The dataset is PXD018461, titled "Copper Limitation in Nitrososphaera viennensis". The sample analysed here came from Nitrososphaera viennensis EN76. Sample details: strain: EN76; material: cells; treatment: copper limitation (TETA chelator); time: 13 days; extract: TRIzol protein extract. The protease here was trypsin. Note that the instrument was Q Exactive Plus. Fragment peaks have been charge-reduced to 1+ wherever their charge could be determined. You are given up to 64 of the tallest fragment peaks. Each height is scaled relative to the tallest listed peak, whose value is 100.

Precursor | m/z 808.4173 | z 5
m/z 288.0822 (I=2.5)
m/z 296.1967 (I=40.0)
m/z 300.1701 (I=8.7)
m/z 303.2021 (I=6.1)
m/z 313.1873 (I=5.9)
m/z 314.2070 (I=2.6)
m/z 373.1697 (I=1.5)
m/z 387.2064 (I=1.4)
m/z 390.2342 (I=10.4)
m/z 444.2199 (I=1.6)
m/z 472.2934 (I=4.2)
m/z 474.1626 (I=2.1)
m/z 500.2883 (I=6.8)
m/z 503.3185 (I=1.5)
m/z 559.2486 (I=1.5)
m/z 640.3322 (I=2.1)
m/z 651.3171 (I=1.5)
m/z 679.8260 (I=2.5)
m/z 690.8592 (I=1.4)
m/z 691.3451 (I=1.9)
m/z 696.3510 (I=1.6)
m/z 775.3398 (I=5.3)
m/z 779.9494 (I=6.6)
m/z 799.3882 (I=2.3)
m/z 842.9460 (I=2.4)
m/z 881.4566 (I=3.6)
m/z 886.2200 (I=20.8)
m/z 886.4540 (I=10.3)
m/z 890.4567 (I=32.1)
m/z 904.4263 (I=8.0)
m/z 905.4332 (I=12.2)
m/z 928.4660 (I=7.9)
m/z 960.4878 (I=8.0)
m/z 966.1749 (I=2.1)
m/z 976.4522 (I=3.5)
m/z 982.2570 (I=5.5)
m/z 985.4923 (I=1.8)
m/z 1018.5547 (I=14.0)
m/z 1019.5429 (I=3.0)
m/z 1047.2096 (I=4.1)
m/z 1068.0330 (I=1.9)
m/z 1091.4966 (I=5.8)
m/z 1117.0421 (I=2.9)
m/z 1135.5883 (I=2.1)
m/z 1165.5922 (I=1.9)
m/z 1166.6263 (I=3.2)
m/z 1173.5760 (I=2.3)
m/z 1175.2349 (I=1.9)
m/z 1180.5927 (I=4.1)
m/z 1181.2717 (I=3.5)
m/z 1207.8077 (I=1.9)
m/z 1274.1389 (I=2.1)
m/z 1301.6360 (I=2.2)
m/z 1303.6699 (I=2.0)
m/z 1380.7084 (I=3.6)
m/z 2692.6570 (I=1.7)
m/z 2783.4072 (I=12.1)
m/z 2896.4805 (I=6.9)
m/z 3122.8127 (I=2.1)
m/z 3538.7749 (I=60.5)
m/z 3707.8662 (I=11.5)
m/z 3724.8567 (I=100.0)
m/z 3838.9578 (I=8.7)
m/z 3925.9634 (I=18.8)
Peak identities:
* 303.2021 = y(3) +VGK
* 390.2342 = y(4) +S
* 503.3185 = y(5) +I
* 890.4567 = y(9)
* 1018.5547 = y(10) +K
* 1380.7084 = y(13) +NTF
* 690.8592 = y(13)(2+)
* 2783.4072 = y(26)
* 928.4660 = y(26)(3+)
* 2896.4805 = y(27) +I
* 3538.7749 = y(33)
* 3724.8567 = y(34) +W
* 314.2070 = b(3) +LSL
* 500.2883 = b(4) +W
* 296.1967 = b(3)-18
* 472.2934 = a(4)
* 288.0822 = int(GDD)
* 300.1701 = int(LW)
* 313.1873 = int(IQA)
* 474.1626 = int(WGDD)
Potential peptides:
* LSLWGDDINKIQAGDRISVENGYINTFKGENSISVGK	high
Molecular formula: C177H281N49O59
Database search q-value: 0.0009
Protein match: Putative nucleic acid binding OB-fold tRNA/helicase-type (NVIE_009740, A0A060HPR7)
Protein positions: 52-88
Precursor neutral mass: 4037.050 Da
Order not shown by the fragments: L1-L3, G5-K10, Q12-I24, N25-F27, G29-S32, V35-K37